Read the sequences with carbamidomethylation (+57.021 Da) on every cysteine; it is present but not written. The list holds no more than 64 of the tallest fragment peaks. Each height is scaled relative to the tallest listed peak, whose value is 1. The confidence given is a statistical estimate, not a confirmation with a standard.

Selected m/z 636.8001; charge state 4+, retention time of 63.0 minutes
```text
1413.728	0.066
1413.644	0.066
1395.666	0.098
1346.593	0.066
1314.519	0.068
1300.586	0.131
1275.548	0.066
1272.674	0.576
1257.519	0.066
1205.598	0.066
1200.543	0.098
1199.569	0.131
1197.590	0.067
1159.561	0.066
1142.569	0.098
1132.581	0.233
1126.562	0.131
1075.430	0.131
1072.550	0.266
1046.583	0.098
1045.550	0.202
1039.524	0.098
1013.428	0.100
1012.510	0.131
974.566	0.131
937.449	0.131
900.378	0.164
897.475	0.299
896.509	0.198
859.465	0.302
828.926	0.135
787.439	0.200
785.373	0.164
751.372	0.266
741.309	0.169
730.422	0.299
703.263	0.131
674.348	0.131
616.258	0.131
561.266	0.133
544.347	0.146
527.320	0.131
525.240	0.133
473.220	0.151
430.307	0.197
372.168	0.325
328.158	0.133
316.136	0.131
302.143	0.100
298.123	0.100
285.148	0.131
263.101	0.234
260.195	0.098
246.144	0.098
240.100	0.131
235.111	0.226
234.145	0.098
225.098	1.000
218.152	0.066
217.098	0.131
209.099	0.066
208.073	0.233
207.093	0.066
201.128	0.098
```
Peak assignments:
y(2)	260.195
y(4)	430.307
y(5)	544.347
y(6)	730.422
y(7)	859.465
y(8)	1045.550
y(9)	1132.581
b(2)	225.098
b(3)	372.168
b(4)	473.220
b(6)	703.263
b(8)³⁺	316.136
y(5)-NH3	527.320
b(13)-H2O²⁺	741.309
int WEWN	616.258
Ranked matches:
- SHFTDDDKTDHLSWEWNLGIK 99%
Modified residues: none | Chemical formula: C114H162N30O37 | Monoisotopic mass: 2543.1717 Da | Precursor mass error: -0.2 ppm | Backbone bonds with an ion: 12 of 20 | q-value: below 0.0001

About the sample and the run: Species: Oncorhynchus mykiss. The sample: material: posterior intestinal mucosa; treatment: Yersinia ruckeri biotype 1 (CSF007-82) bath exposure; time: 3 days post exposure; extract: FASP tryptic digest. Digestion protease: trypsin. Measurements were performed with TripleTOF 5600 as the instrument.